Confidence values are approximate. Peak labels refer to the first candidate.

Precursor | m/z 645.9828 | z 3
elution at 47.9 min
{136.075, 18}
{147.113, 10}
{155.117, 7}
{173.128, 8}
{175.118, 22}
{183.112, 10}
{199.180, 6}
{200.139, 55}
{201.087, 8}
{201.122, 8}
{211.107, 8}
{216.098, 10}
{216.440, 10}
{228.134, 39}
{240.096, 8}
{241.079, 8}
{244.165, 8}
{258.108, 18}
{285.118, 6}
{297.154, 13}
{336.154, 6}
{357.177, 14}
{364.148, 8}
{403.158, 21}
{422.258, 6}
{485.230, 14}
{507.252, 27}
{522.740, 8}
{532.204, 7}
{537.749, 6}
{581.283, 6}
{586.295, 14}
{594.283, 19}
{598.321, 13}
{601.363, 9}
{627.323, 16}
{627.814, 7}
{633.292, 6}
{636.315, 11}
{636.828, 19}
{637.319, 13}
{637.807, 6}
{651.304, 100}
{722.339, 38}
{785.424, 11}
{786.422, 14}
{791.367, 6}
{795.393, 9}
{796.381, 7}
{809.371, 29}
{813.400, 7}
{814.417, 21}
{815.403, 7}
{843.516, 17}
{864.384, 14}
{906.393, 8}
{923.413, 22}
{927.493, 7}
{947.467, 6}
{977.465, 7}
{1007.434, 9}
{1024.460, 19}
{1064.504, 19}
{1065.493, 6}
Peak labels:
651.304: y7
200.139: a2
228.134: b2
722.339: y8
809.371: y9
507.252: y5
175.118: y1
923.413: y10
594.283: y6
1024.460: y11
258.108: internal-EQ
357.177: b3
485.230: b4
637.319: b6-H2O
598.321: b5
216.098: internal-TN
183.112: internal-TV-H2O
795.393: b8-H2O
1007.434: y11-NH3
201.122: internal-TV
173.128: internal-TV-CO
240.096: internal-EQ-H2O
906.393: y10-NH3
211.107: b2-NH3
796.381: b8-NH3
813.400: b8
633.292: y7-H2O
581.283: b5-NH3
791.367: y9-H2O
Call: NLEQLGGTVTNSAGSGTSSR (confidence 99%)
Modified residues: none; Elemental formula: C76H130N26O33; Cleavages seen: 13 of 19; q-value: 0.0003; Protein match: Syntaxin-binding protein 2 (Stxbp2, Q64324); Protein positions: 440-459; Taxon: Mus musculus; Observed mass: 1934.927 Da; Order not fixed by the main ion series: N1-L2, G6-T8, G16-S19

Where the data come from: The origin of the sample is Mus musculus. The sample: strain: C57BL/6; material: jejunum enterocytes. Enzyme: trypsin. Fragmentation by HCD.